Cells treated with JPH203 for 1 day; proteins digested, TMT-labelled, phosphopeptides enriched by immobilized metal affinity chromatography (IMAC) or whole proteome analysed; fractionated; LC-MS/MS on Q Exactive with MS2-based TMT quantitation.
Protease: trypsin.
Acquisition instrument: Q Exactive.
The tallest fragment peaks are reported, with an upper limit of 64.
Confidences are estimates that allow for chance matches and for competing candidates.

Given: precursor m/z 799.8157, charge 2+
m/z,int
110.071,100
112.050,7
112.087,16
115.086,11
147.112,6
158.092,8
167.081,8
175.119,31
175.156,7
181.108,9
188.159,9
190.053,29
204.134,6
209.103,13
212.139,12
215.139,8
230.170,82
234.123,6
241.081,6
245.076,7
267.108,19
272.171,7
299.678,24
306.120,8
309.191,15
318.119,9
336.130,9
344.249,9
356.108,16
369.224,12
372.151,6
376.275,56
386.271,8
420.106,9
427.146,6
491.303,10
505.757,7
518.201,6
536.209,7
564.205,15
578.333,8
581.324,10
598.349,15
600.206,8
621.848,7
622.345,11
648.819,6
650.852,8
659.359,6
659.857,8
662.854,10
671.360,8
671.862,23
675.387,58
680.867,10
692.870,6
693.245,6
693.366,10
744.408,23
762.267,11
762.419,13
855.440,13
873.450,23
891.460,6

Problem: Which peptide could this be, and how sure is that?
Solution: [Acetyl]-M[Oxidation]DDAHES[Phospho]PSDK[TMT6plex] - 99%

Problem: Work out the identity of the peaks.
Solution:
immonium H: 110.071
b1: 190.053
whole tag: 230.170
b2-CH4SO: 241.081
b3-CH4SO: 356.108
y1: 376.275
b3: 420.106
b4-CH4SO: 427.146
y2: 491.303
y7-H3PO4^2: 505.757
b5-CH4SO: 564.205
y3: 578.333
y4: 675.387
b6-CH4SO: 693.245
y5-H3PO4: 744.408
y6-H3PO4: 873.450

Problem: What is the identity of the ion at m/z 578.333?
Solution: The peak at m/z 578.333 is y3: the last 3 residues (SDK), charge 1+.

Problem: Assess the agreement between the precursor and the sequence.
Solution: Calculation gives m/z 799.8158, hence an error of -0.1 ppm.

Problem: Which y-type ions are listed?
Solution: y1, y2, y3 and y4.